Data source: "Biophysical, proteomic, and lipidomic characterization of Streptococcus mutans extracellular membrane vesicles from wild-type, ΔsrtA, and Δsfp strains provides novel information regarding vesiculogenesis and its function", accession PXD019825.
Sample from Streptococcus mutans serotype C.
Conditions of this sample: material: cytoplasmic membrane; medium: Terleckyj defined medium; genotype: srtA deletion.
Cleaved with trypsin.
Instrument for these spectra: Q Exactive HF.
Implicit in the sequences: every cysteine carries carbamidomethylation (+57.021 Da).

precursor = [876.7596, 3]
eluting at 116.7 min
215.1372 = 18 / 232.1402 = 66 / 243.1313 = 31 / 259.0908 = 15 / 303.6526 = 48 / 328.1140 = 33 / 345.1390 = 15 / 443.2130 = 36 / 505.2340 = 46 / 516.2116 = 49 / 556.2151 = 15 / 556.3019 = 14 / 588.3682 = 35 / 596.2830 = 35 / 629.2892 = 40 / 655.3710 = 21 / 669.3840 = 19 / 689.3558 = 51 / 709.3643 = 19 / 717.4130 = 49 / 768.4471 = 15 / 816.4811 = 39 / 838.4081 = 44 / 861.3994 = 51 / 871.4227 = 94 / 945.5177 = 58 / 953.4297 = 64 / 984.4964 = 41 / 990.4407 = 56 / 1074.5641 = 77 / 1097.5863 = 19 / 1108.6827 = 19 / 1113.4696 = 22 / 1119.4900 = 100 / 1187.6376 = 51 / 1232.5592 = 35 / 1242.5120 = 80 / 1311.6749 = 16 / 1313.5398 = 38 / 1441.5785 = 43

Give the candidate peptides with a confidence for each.
YRFELEDCEAQLEEVETNLLK, probability 90%

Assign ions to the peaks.
588.37 → y5
717.41 → y6
816.48 → y7
945.52 → y8
1074.56 → y9
1187.64 → y10
596.28 → b4
709.36 → b5
838.41 → b6
953.43 → b7
1113.47 → b8
1242.51 → b9
1313.54 → b10
1441.58 → b11
1119.49 → b18-H2O(2+)
1232.56 → b20-H2O(2+)
215.14 → internal EL-CO
243.13 → internal EL
259.09 → internal EE
345.14 → internal ETN
Further peaks fit a co-eluting peptide: ILAEELVPGDVM[Oxidation]LIEEGDAISADGR/3 at m/z 876.77, with y2 232.14, y5 505.23, b6 669.38, y7 689.36, b7 768.45, y9 861.40, y10 990.44